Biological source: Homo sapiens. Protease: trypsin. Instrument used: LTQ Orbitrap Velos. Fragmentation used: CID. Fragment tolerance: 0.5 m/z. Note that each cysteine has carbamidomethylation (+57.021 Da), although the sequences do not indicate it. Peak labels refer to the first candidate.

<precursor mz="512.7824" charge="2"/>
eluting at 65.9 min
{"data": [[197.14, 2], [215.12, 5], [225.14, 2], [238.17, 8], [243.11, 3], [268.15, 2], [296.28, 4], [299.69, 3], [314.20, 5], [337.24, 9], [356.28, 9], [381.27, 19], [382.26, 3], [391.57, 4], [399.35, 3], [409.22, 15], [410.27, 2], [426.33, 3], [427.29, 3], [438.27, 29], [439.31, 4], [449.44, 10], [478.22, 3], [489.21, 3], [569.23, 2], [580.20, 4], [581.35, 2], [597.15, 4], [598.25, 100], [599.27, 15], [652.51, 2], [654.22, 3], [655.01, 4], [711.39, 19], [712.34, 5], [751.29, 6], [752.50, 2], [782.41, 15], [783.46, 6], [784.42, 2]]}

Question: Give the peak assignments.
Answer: y2 +GR[Label:13C(6)] (238.17), y3 +V (337.24), y4 +T (438.27), y5 +C (598.25), y5^2+ (299.69), y6 +I (711.39), y6^2+ (356.28), y7 +A (782.41), b2 +EL (243.11), b3 +A (314.20), b4 +I (427.29), y5-H2O (580.20), b2-H2O (225.14), b3-H2O (296.28), b4-H2O (409.22), b5-H2O (569.23), a2 (215.12), b4-H2O iso1 (410.27), y4 iso1 (439.31), y5 iso1 (599.27), y6 iso1 (712.34), y7 iso1 (783.46)

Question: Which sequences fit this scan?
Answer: ELAICTVGR[Label:13C(6)]
ID confidence: high, 99%

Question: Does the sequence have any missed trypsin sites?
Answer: No site was missed.